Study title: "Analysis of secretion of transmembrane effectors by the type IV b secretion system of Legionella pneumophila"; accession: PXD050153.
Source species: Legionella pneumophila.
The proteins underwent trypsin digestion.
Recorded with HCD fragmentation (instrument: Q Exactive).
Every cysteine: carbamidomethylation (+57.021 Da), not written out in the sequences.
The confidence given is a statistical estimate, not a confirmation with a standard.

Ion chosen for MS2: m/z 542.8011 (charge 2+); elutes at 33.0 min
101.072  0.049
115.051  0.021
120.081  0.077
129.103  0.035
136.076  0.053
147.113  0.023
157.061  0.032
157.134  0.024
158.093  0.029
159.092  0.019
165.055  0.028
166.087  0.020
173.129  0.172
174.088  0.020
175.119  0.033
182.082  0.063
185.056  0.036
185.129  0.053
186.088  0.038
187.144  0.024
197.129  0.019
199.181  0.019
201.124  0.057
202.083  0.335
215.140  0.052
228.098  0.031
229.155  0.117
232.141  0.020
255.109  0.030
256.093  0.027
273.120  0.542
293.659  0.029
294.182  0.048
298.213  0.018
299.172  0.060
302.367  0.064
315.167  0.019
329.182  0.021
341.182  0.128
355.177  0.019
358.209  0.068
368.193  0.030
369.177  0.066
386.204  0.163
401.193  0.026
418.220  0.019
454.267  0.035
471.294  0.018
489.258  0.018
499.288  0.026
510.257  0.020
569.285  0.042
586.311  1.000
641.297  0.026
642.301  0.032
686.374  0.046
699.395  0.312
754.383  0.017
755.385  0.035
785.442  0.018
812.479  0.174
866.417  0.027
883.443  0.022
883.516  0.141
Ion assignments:
- 175.119: y1 +R
- 232.141: y2 +G
- 418.220: y3 +W
- 489.258: y4 +A
- 586.311: y5 +P
- 293.659: y5^2
- 699.395: y6 +L
- 812.479: y7 +L
- 883.516: y8 +A
- 202.083: b2 +SN
- 273.120: b3 +A
- 386.204: b4 +L
- 499.288: b5 +L
- 158.093: y1-NH3
- 401.193: y3-NH3
- 569.285: y5-NH3
- 185.056: b2-NH3
- 255.109: b3-H2O
- 256.093: b3-NH3
- 368.193: b4-H2O
- 369.177: b4-NH3
- 174.088: a2
- 358.209: a4
- 471.294: a5
- 157.134: int AL-CO
- 185.129: int AL
- 186.088: int NA
- 298.213: int ALL
- 299.172: int NAL
- 355.177: int PAW
- 159.092: Imm-W
Potential peptides: {"SNALLPAWGR": "99%"}
Elemental formula: C49H77N15O13; Theoretical neutral mass: 1083.5825 Da; Precursor error: +4.7 ppm; Intensity explained: 70%; Bonds covered: 8 of 9; Protein match: LPS-assembly protein LptD (lptD, Q5ZYR4); Position in protein: 173-182; Organism: Legionella pneumophila; Observed mass: 1083.588 Da; Stretches of unproven order: S1-N2